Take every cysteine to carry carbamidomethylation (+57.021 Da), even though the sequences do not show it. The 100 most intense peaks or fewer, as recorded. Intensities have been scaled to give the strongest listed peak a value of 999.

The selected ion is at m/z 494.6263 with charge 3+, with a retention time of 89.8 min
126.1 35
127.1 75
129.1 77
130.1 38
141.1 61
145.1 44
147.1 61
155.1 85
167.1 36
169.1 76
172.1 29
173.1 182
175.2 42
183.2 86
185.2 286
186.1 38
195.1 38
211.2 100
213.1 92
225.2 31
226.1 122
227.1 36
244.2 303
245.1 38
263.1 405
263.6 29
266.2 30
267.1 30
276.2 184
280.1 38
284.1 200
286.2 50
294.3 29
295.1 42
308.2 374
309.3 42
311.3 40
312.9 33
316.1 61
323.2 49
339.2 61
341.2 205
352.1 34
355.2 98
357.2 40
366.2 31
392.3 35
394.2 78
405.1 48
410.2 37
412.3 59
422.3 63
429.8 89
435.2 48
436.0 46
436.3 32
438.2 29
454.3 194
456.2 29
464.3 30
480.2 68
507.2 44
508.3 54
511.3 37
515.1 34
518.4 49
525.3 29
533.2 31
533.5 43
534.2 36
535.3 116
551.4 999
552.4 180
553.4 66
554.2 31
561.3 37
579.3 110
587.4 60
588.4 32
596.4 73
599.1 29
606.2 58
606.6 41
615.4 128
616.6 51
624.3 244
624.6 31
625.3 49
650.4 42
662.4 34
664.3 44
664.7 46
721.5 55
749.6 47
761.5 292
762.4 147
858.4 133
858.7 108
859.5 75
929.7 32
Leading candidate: VLGPADAPPLPPLPK
Estimated probability: 0.99
Modified residues: none
Theoretical neutral mass: 1480.8654 Da
Mass error: -5.6 ppm
Bonds covered: 10 of 14
Species: Prymnesium parvum
Measured neutral mass: 1480.857 Da
Marked peaks: y1 147.1; y2 244.2; y3 357.2; y4 454.3; y5 551.4; y5++ 276.2; y6 664.3; y7 761.5; y8 858.4; y8++ 429.8; b2 213.1; b5 438.2; b7 624.3; y2-H2O 226.1; b2-H2O 195.1; b6-H2O 535.3; a2 185.2; y5 13C 552.4; y7 13C 762.4

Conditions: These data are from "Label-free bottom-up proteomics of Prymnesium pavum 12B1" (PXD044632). Sample: Prymnesium parvum. The proteins underwent trypsin digestion. How were the spectra acquired? On Orbitrap Fusion, using HCD. Low-resolution MS/MS; allow 0.5 m/z on fragment masses.